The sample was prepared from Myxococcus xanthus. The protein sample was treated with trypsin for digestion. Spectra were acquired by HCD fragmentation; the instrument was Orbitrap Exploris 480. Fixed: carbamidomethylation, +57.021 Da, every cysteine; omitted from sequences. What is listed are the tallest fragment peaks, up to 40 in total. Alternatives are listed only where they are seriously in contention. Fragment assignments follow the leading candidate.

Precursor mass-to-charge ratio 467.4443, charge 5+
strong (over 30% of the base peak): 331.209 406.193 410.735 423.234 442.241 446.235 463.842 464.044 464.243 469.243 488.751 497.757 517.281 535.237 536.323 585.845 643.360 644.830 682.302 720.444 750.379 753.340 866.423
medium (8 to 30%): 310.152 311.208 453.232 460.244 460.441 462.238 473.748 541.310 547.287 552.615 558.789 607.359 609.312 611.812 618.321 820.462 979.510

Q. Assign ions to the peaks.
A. 331.209 = y3 +GVR, 446.235 = y4 +D, 618.321 = y6 +TA, 552.615 = y16+++, 442.241 = b4, 541.310 = b5 +V, 462.238 = b9++, 497.757 = b10++ +A, 547.287 = b11++ +V, 611.812 = b12++ +E, 453.232 = b9-H2O++, 488.751 = b10-H2O++, 463.842 = precursor-H2O^5, 464.044 = precursor-NH3^5, 310.152 = HTA internal, 464.243 = precursor-NH3^5 13C

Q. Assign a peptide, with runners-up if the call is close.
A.
1. RGIDVHTGSAVEKVEHTADGVR 0.99
Probably co-isolated: IATHILAFEGDSK, 3+, precursor 467.92. Ions: 406.193 = y4, 423.234 = b4, 535.237 = y5, 536.323 = b5, 682.302 = y6, 720.444 = b7, 753.340 = y7, 866.423 = y8, 979.510 = y9